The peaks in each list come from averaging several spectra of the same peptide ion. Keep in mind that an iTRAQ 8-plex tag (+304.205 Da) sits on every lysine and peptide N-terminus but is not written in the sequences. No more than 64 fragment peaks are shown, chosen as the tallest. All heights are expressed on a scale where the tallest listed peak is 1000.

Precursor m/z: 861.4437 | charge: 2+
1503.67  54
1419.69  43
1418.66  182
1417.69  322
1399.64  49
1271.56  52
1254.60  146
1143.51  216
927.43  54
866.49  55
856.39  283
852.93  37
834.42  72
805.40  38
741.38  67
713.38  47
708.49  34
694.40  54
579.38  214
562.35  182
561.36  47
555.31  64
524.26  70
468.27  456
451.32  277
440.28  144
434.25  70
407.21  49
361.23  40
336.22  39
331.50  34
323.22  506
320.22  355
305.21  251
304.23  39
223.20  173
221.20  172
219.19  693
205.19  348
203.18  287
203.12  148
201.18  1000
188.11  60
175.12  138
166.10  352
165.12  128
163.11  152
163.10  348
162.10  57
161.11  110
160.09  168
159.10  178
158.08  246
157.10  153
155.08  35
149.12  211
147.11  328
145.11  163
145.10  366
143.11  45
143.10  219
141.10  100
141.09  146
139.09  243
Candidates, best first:
1) YSGEDATDQK	0.99
Modified residues: only the fixed ones
Elemental formula: C59[13C]14H116N18[15N]2O27
Monoisotopic mass: 1720.8729 Da
Share of listed intensity explained: 23%
Bond coverage: 8 of 9
Source protein: dITP/XTP pyrophosphatase (rdgB, P52061)
Residues the ladder does not order: G3-E4
Annotated peaks:
468.27 → b1
856.39 → b5
451.32 → y1
305.21 → intact tag
1143.51 → b8
579.38 → y2
562.35 → y2-NH3
1254.60 → y9
440.28 → a1
741.38 → b4
555.31 → b2
866.49 → y5
694.40 → y3
927.43 → b6
1271.56 → b9
561.36 → y2-H2O
713.38 → a4
852.93 → precursor-NH3++

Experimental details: The sample comes from Escherichia coli. Fragmentation by HCD.